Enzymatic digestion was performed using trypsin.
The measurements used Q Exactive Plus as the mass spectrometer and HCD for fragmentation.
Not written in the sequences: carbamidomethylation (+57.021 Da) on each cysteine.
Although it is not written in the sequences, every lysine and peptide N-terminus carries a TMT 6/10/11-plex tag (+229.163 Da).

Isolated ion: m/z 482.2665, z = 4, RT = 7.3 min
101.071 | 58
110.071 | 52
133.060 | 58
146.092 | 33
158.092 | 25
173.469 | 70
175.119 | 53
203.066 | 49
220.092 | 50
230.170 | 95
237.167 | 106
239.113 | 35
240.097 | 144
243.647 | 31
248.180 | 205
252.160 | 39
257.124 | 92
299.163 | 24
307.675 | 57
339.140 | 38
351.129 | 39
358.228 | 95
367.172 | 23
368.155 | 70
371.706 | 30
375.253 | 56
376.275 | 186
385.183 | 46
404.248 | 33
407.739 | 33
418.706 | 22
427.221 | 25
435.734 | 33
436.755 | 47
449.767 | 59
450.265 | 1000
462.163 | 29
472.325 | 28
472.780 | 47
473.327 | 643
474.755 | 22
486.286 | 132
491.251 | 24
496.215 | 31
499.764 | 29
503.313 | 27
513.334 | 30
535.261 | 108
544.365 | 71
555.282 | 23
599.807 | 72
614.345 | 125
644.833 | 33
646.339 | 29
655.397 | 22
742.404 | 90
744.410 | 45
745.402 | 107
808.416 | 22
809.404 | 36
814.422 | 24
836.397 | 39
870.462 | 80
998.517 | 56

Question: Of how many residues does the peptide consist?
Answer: 12 residues.

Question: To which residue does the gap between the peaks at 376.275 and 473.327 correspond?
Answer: The residue mass of proline (P) is 97.053, which matches the gap of 97.052.

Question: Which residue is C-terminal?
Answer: Lysine, K.

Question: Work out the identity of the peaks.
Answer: 376.275 -> y1+ +K | 473.327 -> y2+ +P | 237.167 -> y2++ | 544.365 -> y3+ +A | 358.228 -> b1+ +Q | 486.286 -> b2+ +Q | 614.345 -> b3+ +Q | 742.404 -> b4+ +Q | 870.462 -> b5+ +Q | 998.517 -> b6+ +Q | 655.397 -> y4-NH3+ | 385.183 -> internal QQQ | 101.071 -> immonium Q | 230.170 -> whole tag

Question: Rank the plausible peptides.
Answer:
1) QQQQQQQQQAPK - confident, 99%

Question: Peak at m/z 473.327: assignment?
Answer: m/z 473.327: y2+, the last 2 residues (PK), charge 1+.

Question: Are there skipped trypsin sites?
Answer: No site was missed.

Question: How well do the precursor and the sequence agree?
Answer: By calculation the m/z is 482.2694, which means an error of -6.0 ppm.